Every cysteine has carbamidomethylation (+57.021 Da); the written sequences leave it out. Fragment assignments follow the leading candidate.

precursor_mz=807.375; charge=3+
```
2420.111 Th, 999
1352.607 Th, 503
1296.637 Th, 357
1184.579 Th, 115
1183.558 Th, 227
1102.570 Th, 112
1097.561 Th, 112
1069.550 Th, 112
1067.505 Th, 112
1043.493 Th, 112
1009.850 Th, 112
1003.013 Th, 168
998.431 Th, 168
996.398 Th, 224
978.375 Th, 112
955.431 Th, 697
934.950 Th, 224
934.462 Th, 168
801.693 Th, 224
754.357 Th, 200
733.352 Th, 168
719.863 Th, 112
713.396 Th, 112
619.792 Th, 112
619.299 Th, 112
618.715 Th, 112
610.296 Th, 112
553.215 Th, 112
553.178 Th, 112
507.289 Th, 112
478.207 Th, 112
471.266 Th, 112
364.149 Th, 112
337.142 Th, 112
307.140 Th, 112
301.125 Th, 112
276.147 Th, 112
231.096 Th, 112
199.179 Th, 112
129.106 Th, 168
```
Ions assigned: 307.140 = y2+ | 478.207 = y4+ | 754.357 = y6+ | 955.431 = y8+ | 1183.558 = y10+ | 1296.637 = y11+ | 934.462 = y16++ | 1003.013 = y17++ | 996.398 = b10+ | 619.299 = b12++ | 1352.607 = b13+ | 733.352 = b14++ | 231.096 = y4-NH3++ | 978.375 = b10-H2O+ | 610.296 = b12-H2O++ | 801.693 = prec-NH3+++ | 2420.111 = prec+
Candidate sequences:
1. GDDGAHSINEKLDISNYINGCK [0.90]
Explained intensity: 62%
Bonds covered: 10 of 21
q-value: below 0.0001
Measured neutral mass: 2419.103 Da
Residues the ladder does not order: G1-A5, S7-E10, S15-N16, Y17-I18, N19-G20, C21-K22

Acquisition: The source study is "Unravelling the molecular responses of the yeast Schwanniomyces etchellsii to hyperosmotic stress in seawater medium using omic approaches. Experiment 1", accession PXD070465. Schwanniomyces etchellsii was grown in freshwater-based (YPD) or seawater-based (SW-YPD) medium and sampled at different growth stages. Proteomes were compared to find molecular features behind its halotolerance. Protease used: trypsin. Which instrument? TripleTOF 6600+.